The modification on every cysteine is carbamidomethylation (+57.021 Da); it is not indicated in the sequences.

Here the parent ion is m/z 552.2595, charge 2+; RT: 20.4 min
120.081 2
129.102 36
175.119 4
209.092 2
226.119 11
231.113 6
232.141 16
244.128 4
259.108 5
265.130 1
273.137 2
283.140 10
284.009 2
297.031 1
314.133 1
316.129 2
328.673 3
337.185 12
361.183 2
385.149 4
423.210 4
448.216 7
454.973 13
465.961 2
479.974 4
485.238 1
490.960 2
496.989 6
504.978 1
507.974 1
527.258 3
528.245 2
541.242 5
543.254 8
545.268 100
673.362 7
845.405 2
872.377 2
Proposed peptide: [Carbamyl]-QSGDKPSEGR [99%]
PTMs: carbamylation on the N-terminus | Chemical formula: C42H70N16O19 | Error: +3.7 ppm | Protein match: DNA-directed RNA polymerases I, II, and III subunit RPABC1 (POLR2E, P19388) | Species: Homo sapiens | Measured neutral mass: 1102.504 Da
Fragment matches: 175.119 [y(1)], 232.141 [y(2)], 244.128 [internal DK], 273.137 [y(5)(2+)], 314.133 [internal PSE], 316.129 [b(3)], 328.673 [y(6)-NH3(2+)], 337.185 [y(6)(2+)], 361.183 [y(3)], 423.210 [y(8)(2+)], 448.216 [y(4)], 527.258 [y(5)-H2O], 528.245 [y(5)-NH3], 541.242 [b(5)-H2O], 543.254 [parent-H2O(2+)], 545.268 [y(5)], 673.362 [y(6)], 845.405 [y(8)], 872.377 [b(8)]

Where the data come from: Organism: Homo sapiens. Fragmentation was carried out by HCD.